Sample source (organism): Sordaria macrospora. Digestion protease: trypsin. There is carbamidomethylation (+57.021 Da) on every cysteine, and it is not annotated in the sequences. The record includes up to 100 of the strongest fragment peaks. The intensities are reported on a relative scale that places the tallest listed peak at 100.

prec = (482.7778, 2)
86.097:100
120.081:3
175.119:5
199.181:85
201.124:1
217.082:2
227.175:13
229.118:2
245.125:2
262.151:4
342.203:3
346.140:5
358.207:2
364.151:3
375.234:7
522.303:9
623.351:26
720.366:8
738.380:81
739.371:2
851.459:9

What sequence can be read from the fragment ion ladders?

Precursor record: m/z 482.7778 | charge 2+ | neutral mass 963.541 Da.

Starting from water plus a proton (19.018), the y series reads from the C-terminus:
y1 175.119: +156.101 = R
y2 262.151: +87.032 = S
y3 375.234: +113.083 = L/I
y4 522.303: +147.069 = F
y5 623.351: +101.048 = T
y6 738.380: +115.029 = D
y7 851.459: +113.079 = L/I
What remains between the final y ion and the whole peptide (MH+)? 113.09 = L/I

b ions: N-terminus first, starting mass one proton (1.007):
b2 227.175: +226.168 = tentatively L/I + L/I
b3 342.203: +115.028 = D

Result: LIDTFISR, 963.539 Da (calculated). The ladders do not distinguish L from I.

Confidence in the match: 99%
Ion assignments:
imm(L/I)	86.097
imm(F)	120.081
y1	175.119
a2	199.181
IS internal	201.124
DT internal	217.082
b2	227.175
ID internal	229.118
y2-NH3	245.125
y2	262.151
b3	342.203
DTF-H2O internal	346.140
y3-NH3	358.207
DTF internal	364.151
y3	375.234
y4	522.303
y5	623.351
y6-H2O	720.366
y6	738.380
y7	851.459